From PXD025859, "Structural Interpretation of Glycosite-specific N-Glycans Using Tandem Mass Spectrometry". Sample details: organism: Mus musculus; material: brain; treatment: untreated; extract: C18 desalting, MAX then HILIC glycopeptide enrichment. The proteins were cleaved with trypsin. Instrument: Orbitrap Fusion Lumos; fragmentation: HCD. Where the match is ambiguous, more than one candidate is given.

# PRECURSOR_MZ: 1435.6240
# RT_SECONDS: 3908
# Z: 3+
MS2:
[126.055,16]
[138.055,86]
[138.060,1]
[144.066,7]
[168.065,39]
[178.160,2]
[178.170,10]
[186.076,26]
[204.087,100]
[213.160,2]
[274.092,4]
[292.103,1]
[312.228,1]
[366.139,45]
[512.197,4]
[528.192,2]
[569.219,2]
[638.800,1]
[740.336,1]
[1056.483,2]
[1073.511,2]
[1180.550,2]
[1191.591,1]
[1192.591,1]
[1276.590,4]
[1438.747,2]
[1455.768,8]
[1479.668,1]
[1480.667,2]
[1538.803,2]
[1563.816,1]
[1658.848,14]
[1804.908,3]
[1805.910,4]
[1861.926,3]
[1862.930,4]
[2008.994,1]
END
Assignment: VLVAPPSEEANTTK with an N-glycan of about 2848 Da, composition not settled, taking the precursor as the M+1 isotope peak - 0.90
Observed mass: 4303.850 Da
Peak identities:
1073.511 → y(10)
213.160 → b(2) +VL
312.228 → b(3) +V
1056.483 → y(10)-NH3
1191.591 → b(12)-NH3
138.055 → ox HexNAc fragment
144.066 → ox HexNAc fragment
168.065 → ox HexNAc-2H2O
186.076 → ox HexNAc-H2O
204.087 → ox HexNAc
366.139 → ox HexHexNAc
512.197 → ox HexHexNAcFuc
528.192 → ox Hex2HexNAc
1455.768 → Y0
1658.848 → Y1
1804.908 → Y1+Fuc
1861.926 → Y2
1192.591 → b(12)-NH3 13C
1805.910 → Y1+Fuc 13C
1862.930 → Y2 13C